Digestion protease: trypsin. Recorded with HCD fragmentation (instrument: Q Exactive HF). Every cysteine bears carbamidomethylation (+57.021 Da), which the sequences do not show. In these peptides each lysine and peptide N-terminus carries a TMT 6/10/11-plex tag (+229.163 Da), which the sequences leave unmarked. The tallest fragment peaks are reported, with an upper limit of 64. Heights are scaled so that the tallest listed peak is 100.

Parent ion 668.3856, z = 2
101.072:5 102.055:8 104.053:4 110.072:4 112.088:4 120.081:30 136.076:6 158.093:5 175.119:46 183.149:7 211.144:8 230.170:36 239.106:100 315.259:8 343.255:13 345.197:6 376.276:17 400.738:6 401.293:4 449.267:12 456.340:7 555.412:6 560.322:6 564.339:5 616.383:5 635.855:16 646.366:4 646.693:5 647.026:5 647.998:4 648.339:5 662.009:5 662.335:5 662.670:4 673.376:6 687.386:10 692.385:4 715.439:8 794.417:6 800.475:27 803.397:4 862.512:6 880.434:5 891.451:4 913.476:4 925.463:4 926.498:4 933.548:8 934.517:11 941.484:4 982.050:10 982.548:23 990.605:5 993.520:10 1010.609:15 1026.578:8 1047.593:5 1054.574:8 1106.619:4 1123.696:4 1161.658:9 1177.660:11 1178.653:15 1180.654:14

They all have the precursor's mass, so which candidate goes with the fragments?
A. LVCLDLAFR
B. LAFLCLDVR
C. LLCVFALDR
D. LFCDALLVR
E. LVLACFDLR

LLCVFALDR, candidate C.

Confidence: near certain
Identified fragments: {"R-NH3 immonium": 112.088, "F immonium": 120.081, "y1-NH3": 158.093, "y1": 175.119, "intact tag": 230.170, "a1": 315.259, "b1": 343.255, "b2": 456.340, "b4": 715.439, "b5": 862.512, "y7": 880.434, "b6": 933.548, "y8": 993.520, "b8": 1161.658}